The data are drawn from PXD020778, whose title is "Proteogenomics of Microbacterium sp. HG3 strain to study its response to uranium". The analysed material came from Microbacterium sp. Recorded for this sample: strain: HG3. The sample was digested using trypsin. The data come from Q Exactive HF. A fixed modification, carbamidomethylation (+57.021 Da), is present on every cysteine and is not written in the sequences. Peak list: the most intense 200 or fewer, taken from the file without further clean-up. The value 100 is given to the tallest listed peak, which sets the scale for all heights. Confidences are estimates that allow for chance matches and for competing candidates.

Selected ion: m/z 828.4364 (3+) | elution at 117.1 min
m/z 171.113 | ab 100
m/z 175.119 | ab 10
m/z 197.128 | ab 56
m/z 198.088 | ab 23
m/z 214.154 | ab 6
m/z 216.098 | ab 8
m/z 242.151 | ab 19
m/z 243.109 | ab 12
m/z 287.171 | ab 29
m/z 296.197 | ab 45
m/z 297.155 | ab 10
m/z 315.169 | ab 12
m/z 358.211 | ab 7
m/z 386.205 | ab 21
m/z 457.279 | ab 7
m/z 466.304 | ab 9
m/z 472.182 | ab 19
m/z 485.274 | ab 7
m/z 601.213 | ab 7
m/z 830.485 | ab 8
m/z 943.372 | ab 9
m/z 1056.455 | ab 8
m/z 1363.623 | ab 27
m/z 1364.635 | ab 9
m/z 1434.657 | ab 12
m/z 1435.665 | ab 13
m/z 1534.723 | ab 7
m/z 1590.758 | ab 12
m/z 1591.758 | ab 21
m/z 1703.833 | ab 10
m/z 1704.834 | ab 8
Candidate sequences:
- AVASGVPVVLGVAGHILDQVEGGDHS, probability 99%
PTMs: none | Formula: C108H175N31O36 | Calculated mass: 2482.2816 Da | Precursor error: +2.3 ppm | Cleavages seen: 13 of 25 | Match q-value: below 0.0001
Identified fragments: 171.113 is b2, 197.128 is int(VP), 198.088 is int(ASG-H2O), 214.154 is a3, 216.098 is int(ASG), 242.151 is b3, 243.109 is y2, 296.197 is int(VPV), 315.169 is int(VASG), 358.211 is a5, 386.205 is b5, 457.279 is a6, 466.304 is int(PVVLG), 472.182 is y5, 485.274 is b6, 601.213 is y6, 943.372 is y9, 1056.455 is y10, 1363.623 is y13, 1364.635 is y13 iso1, 1434.657 is y14, 1435.665 is y14 iso1, 1590.758 is y16, 1591.758 is y16 iso1, 1703.833 is y17, 1704.834 is y17 iso1